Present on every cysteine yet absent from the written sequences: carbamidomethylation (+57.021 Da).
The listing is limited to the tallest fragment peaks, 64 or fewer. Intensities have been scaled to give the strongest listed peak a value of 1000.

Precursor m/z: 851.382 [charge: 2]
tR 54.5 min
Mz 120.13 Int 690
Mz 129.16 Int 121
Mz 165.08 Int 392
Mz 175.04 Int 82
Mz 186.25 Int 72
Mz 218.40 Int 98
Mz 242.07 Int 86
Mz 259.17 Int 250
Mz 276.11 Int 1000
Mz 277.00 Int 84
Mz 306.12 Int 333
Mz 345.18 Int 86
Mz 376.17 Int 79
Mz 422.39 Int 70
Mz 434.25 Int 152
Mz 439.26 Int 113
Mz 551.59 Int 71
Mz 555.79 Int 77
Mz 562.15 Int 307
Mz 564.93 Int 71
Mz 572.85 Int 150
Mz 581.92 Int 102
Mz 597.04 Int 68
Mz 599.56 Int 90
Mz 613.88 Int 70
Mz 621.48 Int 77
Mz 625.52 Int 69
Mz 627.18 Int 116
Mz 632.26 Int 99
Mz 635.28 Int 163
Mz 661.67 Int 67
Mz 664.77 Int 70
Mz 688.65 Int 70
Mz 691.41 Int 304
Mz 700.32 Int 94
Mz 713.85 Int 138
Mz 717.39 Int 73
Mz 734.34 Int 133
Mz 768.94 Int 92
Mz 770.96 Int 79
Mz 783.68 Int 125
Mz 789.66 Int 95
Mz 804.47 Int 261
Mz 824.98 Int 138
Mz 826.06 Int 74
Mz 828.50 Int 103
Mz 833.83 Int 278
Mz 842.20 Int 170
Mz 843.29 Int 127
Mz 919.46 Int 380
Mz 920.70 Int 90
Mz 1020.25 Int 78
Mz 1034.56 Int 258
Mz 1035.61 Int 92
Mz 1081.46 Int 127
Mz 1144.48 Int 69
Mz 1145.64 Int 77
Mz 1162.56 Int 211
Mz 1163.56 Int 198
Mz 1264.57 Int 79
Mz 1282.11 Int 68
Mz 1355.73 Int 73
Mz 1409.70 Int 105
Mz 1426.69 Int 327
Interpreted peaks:
b2 276.11
y7 919.46
y2 306.12
y11 1426.69
y4 562.15
y5 691.41
y6 804.47
y8 1034.56
b2-NH3 259.17
y9 1162.56
p-H2O²⁺ 842.20
y3 434.25
y9-H2O²⁺ 572.85
y11²⁺ 713.85
b3 439.26
y11-NH3 1409.70
y9²⁺ 581.92
y10²⁺ 632.26
y12-H2O²⁺ 768.94
y8 isotope 1035.61
y1 175.04
y9-NH3 1145.64
b3-NH3 422.39
y9-H2O 1144.48
Peptide call: FQYTQDDLEQQMR 99%
Molecular formula: C72H108N20O26S
Bond coverage: 11 of 12
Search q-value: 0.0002
Residues the ladder does not order: F1-Q2

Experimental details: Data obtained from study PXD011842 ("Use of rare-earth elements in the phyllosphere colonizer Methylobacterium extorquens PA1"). Species sampled: Methylorubrum extorquens PA1. Recorded for this sample: strain: PA1; material: bacterial cells. Peptides were produced with trypsin as the protease. Instrument and fragmentation method: Orbitrap Fusion, HCD. Fragment tolerance: 0.5 m/z.